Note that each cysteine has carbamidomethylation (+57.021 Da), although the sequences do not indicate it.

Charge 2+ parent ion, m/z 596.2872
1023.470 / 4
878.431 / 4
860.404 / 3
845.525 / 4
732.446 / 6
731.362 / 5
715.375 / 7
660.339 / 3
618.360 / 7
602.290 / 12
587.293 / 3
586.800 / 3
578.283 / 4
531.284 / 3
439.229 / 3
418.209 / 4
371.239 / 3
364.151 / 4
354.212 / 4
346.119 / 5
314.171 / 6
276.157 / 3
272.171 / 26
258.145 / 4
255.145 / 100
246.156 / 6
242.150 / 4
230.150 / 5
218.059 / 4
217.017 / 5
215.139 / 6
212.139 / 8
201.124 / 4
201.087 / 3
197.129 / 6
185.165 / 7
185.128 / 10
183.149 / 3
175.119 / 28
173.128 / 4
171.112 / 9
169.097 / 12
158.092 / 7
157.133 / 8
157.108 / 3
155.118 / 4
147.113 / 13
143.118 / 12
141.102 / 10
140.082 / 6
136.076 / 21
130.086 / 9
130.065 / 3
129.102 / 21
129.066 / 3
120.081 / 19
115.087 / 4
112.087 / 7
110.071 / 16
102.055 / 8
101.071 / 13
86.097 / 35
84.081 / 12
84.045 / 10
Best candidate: [+26.0157]-AAYEAELGDAR 85%
Precursor mass error: +2.6 ppm; Explained intensity: 30%; Bond coverage: 8 of 10; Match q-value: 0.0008; Protein: Prelamin-A/C (Lmna, P48678); Precursor neutral mass: 1190.560 Da; Residues the ladder does not order: A1-A2, G8-D9
Explained peaks:
m/z 84.045: imm E-H2O
m/z 86.097: imm L/I
m/z 102.055: imm E
m/z 112.087: imm R-NH3
m/z 136.076: imm Y
m/z 141.102: a2
m/z 157.108: y1-H2O
m/z 158.092: y1-NH3
m/z 169.097: b2
m/z 175.119: y1
m/z 246.156: y2
m/z 314.171: internal AEL
m/z 364.151: internal AYE
m/z 418.209: y4
m/z 531.284: y5
m/z 660.339: y6
m/z 731.362: y7
m/z 860.404: y8
m/z 1023.470: y9

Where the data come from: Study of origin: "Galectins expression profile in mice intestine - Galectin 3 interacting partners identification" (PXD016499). Taxonomy: Mus musculus. Recorded for this sample: strain: C57BL/6; material: jejunum enterocytes. Proteins were digested with trypsin. Ions fragmented via HCD.